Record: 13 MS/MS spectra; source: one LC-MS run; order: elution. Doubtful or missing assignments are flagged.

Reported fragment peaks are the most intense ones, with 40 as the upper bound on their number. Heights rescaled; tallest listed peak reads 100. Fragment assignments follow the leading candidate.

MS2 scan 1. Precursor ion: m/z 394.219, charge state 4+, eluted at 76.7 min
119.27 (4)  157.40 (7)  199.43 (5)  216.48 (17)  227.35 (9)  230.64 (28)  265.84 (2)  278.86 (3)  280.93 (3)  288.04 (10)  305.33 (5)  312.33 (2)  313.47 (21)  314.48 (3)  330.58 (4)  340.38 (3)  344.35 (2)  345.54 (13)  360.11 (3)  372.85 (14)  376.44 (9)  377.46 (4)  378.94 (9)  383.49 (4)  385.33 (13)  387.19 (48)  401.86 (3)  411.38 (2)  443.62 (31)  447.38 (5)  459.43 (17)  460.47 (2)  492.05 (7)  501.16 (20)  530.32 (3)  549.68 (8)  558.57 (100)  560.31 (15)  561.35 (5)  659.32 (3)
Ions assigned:
y2 312.33
y4 530.32
y5 659.32
y6²⁺ 387.19
y7²⁺ 443.62
y8²⁺ 501.16
y9²⁺ 558.57
y9³⁺ 372.85
b2 459.43
b2²⁺ 230.64
b3²⁺ 288.04
b4²⁺ 345.54
b5²⁺ 401.86
b2 M+1 460.47
Match: TK[TMT6plex]DDIIEFAHR
Certainty: 99%

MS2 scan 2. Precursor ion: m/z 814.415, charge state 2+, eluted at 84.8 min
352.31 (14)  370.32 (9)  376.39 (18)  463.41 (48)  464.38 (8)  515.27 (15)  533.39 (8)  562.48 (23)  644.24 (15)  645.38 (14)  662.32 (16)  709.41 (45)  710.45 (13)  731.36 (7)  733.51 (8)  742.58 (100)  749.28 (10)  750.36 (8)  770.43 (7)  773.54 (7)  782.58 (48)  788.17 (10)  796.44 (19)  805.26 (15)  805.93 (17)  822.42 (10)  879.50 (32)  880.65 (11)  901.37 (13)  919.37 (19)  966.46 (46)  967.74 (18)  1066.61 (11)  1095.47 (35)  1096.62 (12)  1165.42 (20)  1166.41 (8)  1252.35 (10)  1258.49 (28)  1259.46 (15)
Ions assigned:
y1 376.39
y2 463.41
y3 562.48
y4 709.41
y5 822.42
y6 879.50
y7 966.46
y8 1095.47
y9 1258.49
y12²⁺ 742.58
b5 370.32
b6 533.39
b7 662.32
b8 749.28
b10 919.37
b11 1066.61
b12 1165.42
b13 1252.35
y12-H2O²⁺ 733.51
b5-H2O 352.31
b6-H2O 515.27
b7-H2O 644.24
b8-H2O 731.36
b9-H2O 788.17
b10-H2O 901.37
y2 M+1 464.38
y4 M+1 710.45
y6 M+1 880.65
y8 M+1 1096.62
b12 M+1 1166.41
y9 M+1 1259.46
Match: SGPGAYESGIM[Oxidation]VSK[TMT6plex]
Certainty: 99%

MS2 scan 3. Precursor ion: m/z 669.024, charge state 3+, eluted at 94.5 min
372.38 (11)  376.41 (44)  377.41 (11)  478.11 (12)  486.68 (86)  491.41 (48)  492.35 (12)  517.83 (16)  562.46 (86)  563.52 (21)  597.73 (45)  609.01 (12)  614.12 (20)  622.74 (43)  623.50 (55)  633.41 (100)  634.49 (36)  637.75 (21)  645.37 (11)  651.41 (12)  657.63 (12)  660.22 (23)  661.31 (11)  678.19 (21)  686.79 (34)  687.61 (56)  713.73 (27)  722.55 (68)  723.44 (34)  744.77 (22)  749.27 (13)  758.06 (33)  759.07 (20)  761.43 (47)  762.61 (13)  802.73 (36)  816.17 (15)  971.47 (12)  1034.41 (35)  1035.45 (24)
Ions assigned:
y1 376.41
y2 491.41
y3 562.46
y4 633.41
y5 761.43
y7 971.47
y7²⁺ 486.68
y10²⁺ 802.73
y11³⁺ 597.73
b7 1034.41
b7²⁺ 517.83
b9²⁺ 622.74
b10²⁺ 686.79
b12²⁺ 758.06
b9-H2O²⁺ 614.12
b10-H2O²⁺ 678.19
b11-H2O²⁺ or y9-H2O²⁺ 713.73
y9²⁺ or b11²⁺ 722.55
y1 M+1 377.41
y2 M+1 492.35
y3 M+1 563.52
y4 M+1 634.49
y5 M+1 762.61
b7 M+1 1035.45
Match: SGAWC[Carbamidomethyl]K[TMT6plex]DPLQAADK[TMT6plex]
Certainty: 99%

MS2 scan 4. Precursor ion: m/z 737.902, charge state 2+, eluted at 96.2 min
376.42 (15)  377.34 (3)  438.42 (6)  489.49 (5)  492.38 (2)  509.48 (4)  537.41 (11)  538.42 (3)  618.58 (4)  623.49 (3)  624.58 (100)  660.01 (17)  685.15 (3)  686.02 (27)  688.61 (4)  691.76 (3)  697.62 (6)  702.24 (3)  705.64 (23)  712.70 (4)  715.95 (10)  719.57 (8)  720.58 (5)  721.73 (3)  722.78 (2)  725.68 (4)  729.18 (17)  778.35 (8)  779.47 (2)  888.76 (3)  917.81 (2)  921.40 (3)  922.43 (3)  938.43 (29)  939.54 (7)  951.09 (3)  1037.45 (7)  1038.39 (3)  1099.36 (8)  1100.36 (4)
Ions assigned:
y1 376.42
y2 489.49
y3 618.58
y4 778.35
y5 938.43
y8²⁺ 624.58
y9²⁺ 660.01
y10²⁺ 688.61
b5 438.42
b6 537.41
b7 697.62
a6 509.48
parent-H2O²⁺ 729.18
y1 M+1 377.34
b6 M+1 538.42
y4 M+1 779.47
y5 M+1 939.54
Match: VGAPLVC[Carbamidomethyl]C[Carbamidomethyl]EIK[TMT6plex]
Certainty: 99%

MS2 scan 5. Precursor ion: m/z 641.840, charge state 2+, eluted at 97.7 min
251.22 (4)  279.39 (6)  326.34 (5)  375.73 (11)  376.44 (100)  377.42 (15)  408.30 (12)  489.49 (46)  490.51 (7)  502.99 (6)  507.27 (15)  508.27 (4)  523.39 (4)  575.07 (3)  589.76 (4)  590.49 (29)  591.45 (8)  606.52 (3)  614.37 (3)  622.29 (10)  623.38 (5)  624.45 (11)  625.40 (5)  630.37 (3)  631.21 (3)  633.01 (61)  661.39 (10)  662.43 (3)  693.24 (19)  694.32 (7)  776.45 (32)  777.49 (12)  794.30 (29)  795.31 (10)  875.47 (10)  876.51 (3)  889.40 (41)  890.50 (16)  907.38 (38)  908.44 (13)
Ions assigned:
y1 376.44
y2 489.49
y3 590.49
y4 661.39
y5 776.45
y6 875.47
y7²⁺ 502.99
b3 408.30
b4 507.27
b5 622.29
b6 693.24
b7 794.30
b8 907.38
b8-H2O 889.40
a2 251.22
parent-H2O²⁺ 633.01
y1 M+1 377.42
y2 M+1 490.51
b4 M+1 508.27
y3 M+1 591.45
b5 M+1 623.38
y4 M+1 662.43
b6 M+1 694.32
y5 M+1 777.49
b7 M+1 795.31
y6 M+1 876.51
b8-H2O M+1 890.50
b8 M+1 908.44
Match: DYEVDATLK[TMT6plex]
Certainty: 99%

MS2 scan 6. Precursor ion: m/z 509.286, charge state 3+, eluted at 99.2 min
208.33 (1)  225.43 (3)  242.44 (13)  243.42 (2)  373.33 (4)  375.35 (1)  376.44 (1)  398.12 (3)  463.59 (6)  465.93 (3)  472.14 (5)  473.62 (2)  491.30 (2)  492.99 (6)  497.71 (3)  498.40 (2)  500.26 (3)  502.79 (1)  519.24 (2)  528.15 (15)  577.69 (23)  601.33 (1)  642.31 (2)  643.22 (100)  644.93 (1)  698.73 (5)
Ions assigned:
y5²⁺ 398.12
y7²⁺ 528.15
y8²⁺ 577.69
y9²⁺ 643.22
b2 242.44
b3 373.33
b9-H2O²⁺ 498.40
Match: LQMVEMPLAHK[TMT6plex]
Certainty: 99%

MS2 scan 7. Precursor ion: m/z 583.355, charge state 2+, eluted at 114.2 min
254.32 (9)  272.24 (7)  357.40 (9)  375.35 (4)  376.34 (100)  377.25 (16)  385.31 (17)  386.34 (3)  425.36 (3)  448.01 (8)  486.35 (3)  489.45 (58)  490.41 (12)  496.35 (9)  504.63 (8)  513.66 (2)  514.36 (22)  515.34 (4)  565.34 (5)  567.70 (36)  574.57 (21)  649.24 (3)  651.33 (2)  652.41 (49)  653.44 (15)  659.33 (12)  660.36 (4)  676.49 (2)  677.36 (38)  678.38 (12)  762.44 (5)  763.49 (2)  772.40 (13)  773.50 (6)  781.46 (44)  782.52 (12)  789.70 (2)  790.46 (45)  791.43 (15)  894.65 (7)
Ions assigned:
y1 376.34
y2 489.45
y3 652.41
y4 781.46
y5 894.65
y5²⁺ 448.01
y6²⁺ 504.63
b3 272.24
b4 385.31
b5 514.36
b6 677.36
b7 790.46
b3-H2O 254.32
b5-H2O 496.35
b6-H2O 659.33
b7-H2O 772.40
a5 486.35
a7 762.44
parent-H2O²⁺ 574.57
y1 M+1 377.25
b4 M+1 386.34
y2 M+1 490.41
b5 M+1 515.34
y3 M+1 653.44
b6-H2O M+1 660.36
b6 M+1 678.38
y4 M+1 782.52
b7 M+1 791.43
Match: ASLIEYIK[TMT6plex]
Certainty: 99%

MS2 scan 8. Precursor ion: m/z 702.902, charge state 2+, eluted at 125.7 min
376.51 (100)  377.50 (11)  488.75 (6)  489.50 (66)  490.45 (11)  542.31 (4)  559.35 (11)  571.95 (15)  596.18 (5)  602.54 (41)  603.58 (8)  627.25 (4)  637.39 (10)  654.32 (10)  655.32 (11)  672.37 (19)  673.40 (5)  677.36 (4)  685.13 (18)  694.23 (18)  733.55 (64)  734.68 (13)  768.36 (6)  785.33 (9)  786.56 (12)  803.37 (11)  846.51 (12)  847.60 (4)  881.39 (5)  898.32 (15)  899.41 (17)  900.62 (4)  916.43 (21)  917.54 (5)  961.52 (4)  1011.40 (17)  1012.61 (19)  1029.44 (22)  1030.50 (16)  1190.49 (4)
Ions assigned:
y1 376.51
y2 489.50
y3 602.54
y4 733.55
y5 846.51
y6 961.52
y8²⁺ 596.18
b5 559.35
b6 672.37
b7 803.37
b8 916.43
b9 1029.44
b5-NH3 542.31
b6-H2O 654.32
b6-NH3 655.32
b7-H2O 785.33
b8-NH3 899.41
b9-NH3 1012.61
parent-H2O²⁺ 694.23
y1 M+1 377.50
y2 M+1 490.45
y3 M+1 603.58
b6 M+1 673.40
y4 M+1 734.68
y5 M+1 847.60
b8 M+1 917.54
b9 M+1 1030.50
Match: TLDNDIMLIK[TMT6plex]
Certainty: 99%

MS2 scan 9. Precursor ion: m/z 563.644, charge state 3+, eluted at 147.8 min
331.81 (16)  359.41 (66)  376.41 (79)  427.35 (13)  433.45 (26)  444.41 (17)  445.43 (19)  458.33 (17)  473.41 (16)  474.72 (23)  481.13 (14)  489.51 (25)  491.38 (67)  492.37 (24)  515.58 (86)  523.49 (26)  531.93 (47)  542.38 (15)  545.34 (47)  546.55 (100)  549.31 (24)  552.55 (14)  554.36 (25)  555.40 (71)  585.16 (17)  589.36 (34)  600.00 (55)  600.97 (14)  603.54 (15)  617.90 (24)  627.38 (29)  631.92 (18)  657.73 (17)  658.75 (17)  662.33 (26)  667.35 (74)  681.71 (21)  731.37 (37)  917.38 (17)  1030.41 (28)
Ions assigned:
y1 376.41
y2 491.38
y7²⁺ 531.93
y9²⁺ 631.92
y10²⁺ 681.71
y11²⁺ 731.37
b4 427.35
b6 627.38
b11²⁺ 600.00
b12²⁺ 657.73
y2 M+1 492.37
Match: DIVVAETLEDLDK[TMT6plex]
Certainty: 99%

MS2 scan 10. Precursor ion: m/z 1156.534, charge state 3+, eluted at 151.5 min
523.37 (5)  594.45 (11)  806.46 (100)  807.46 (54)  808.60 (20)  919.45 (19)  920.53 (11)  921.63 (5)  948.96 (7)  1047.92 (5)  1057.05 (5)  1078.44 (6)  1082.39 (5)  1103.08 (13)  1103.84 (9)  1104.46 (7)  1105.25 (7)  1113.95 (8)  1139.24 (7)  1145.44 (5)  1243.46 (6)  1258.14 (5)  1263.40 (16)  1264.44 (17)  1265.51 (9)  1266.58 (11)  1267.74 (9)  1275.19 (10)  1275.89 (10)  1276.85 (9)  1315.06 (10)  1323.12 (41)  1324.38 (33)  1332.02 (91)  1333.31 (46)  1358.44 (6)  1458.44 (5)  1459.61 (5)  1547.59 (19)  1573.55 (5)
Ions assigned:
y2 523.37
y3 594.45
y5 806.46
y6 919.45
y7 1082.39
y10 1458.44
y16²⁺ 1103.08
y20²⁺ 1333.31
b9 1263.40
b17²⁺ 1113.95
b19²⁺ 1275.19
b20²⁺ 1332.02
b17-H2O²⁺ 1104.46
y5 M+1 807.46
y6 M+1 920.53
y10 M+1 1459.61
Match: TDDK[TMT6plex]IC[Carbamidomethyl]DADPFQMENTDC[Carbamidomethyl]YLPDAFK[TMT6plex]
Certainty: 90%

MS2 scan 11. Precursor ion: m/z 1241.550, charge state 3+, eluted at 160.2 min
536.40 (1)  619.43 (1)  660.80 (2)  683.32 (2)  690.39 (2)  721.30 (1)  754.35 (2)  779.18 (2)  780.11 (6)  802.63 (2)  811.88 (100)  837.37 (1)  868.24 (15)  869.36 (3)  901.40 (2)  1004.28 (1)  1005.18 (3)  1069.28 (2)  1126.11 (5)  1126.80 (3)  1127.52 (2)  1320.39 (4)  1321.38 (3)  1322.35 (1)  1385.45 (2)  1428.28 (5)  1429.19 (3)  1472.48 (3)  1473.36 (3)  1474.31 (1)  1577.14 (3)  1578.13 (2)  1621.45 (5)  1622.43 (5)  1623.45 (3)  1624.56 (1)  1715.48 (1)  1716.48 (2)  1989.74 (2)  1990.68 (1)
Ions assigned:
y9 1320.39
y12 1621.45
y17²⁺ 1126.11
y22²⁺ 1428.28
y25²⁺ 1577.14
b8 868.24
b13 1472.48
b8 M+1 869.36
y9 M+1 1321.38
b13 M+1 1473.36
y12 M+1 1622.43
Match: ELITNPAESC[Carbamidomethyl]EDINEC[Carbamidomethyl]LLPGFSC[Carbamidomethyl]GDFAM[Oxidation]C[Carbamidomethyl]K[TMT6plex]
Certainty: 90%

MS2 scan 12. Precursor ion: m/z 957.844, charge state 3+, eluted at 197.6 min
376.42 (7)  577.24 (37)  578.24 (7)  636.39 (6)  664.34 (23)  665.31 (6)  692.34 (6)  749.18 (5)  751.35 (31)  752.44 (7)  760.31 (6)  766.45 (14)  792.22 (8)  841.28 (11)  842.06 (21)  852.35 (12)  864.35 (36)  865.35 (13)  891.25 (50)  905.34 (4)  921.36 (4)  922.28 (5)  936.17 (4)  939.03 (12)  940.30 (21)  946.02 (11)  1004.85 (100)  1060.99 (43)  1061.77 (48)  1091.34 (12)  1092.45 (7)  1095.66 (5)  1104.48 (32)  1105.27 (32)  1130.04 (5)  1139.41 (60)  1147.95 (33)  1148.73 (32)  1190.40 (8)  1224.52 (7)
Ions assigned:
y6 577.24
y7 664.34
y8 751.35
y9 864.35
y11 1091.34
y12 1190.40
b13²⁺ 792.22
b14²⁺ 841.28
b15²⁺ 891.25
b17²⁺ 1004.85
b18²⁺ 1060.99
b19²⁺ 1104.48
b20²⁺ 1147.95
y13-H2O²⁺ 636.39
y18-H2O²⁺ 921.36
b6-H2O 852.35
b16-H2O²⁺ 946.02
b19-H2O²⁺ 1095.66
b20-H2O²⁺ 1139.41
y6 M+1 578.24
y7 M+1 665.31
y8 M+1 752.44
y9 M+1 865.35
y11 M+1 1092.45
Match: [TMT6plex]-VLEDALAAIGREDVVQVLSSPAESSS
Certainty: 90%
Termini: one end was not made by the enzyme

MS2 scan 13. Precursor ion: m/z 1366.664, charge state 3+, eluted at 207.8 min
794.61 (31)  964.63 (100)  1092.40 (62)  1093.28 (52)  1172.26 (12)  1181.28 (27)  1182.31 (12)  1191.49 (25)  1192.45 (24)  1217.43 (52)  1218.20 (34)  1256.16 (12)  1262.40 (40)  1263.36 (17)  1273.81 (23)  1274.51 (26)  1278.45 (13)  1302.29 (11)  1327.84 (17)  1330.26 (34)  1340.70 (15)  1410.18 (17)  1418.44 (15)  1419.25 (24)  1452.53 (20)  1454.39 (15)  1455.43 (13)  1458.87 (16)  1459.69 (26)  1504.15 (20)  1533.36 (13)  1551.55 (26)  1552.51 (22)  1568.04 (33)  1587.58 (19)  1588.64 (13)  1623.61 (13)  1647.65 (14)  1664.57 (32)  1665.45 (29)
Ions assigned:
y7 964.63
y9 1092.40
y10 1191.49
y11 1262.40
y14 1587.58
y14²⁺ 794.61
y22²⁺ 1217.43
y23²⁺ 1274.51
y27²⁺ 1459.69
b11 1181.28
b14 1452.53
b15 1551.55
b16 1664.57
b24²⁺ 1256.16
b27²⁺ 1418.44
b28²⁺ 1454.39
b29²⁺ 1504.15
b31²⁺ 1568.04
y9 M+1 1093.28
b11 M+1 1182.31
y11 M+1 1263.36
b15 M+1 1552.51
y14 M+1 1588.64
b16 M+1 1665.45
Match: IC[Carbamidomethyl]GSPDSM[Oxidation]FGISLAVLGDLNQDGFPDIAVGAPFDGDGK[TMT6plex]
Certainty: 55%

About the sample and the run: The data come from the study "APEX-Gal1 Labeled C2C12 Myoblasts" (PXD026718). This sample is of Mus musculus origin. The study looks for cell-surface interaction partners of the glycan binding protein galectin-1 in mouse myoblasts, since these interactions influence myogenic differentiation. A proximity labeling (APEX) galectin-1 construct biotinylated nearby proteins, which were enriched on streptavidin and quantified by TMT-multiplexed LC-MS/MS. Lysate methanol-precipitated, dissolved in urea, reduced with TCEP, alkylated with iodoacetamide, biotinylated proteins enriched on streptavidin beads, trypsin digested, TMT labeled and pooled; EASY PepMap RSLC C18 nanoLC on Orbitrap Fusion Tribrid. Conditions of this sample: strain: C2C12; material: myoblast cells; treatment: APEX-galectin-1 proximity labeling; extract: streptavidin enrichment of biotinylated proteins. Digestion was done with trypsin. Spectra were recorded on Orbitrap Fusion using CID fragmentation. MS2 resolution: low (0.5 m/z tolerance).